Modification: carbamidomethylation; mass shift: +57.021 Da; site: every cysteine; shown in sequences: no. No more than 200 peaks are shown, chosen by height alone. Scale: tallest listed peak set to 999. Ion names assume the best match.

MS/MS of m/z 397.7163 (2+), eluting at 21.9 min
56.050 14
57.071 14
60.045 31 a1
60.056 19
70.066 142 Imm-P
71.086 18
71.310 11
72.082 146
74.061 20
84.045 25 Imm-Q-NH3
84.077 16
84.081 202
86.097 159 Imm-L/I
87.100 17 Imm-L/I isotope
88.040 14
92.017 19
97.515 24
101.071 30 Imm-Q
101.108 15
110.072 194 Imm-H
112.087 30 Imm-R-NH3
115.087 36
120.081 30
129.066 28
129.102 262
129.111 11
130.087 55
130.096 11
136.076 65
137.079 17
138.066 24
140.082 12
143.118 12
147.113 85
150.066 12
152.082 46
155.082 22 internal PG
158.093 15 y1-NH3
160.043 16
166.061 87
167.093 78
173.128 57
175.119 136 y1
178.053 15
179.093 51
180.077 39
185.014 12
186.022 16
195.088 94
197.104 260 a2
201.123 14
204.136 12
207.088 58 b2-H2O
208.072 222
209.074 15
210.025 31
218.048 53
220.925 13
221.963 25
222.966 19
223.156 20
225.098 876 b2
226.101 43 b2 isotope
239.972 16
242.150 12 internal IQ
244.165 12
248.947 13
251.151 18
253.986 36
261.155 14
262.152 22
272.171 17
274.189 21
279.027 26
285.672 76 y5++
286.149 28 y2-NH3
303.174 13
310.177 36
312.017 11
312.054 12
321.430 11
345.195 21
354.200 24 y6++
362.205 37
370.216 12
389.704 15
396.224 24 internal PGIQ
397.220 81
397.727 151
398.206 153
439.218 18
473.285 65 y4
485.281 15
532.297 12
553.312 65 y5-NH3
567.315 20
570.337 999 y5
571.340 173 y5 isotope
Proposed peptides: {"SHPGIQR": "98%"}
Molecular formula: C33H55N13O10 | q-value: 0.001 | Precursor neutral mass: 793.418 Da | Residues whose order the peaks leave open: G4-Q6

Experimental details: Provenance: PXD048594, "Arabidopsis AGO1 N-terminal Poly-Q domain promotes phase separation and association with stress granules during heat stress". Sample origin: Arabidopsis thaliana. Recorded for this sample: material: seedlings, GFP immunoprecipitate. Proteins were cut into peptides with trypsin. The instrument was Q Exactive Plus.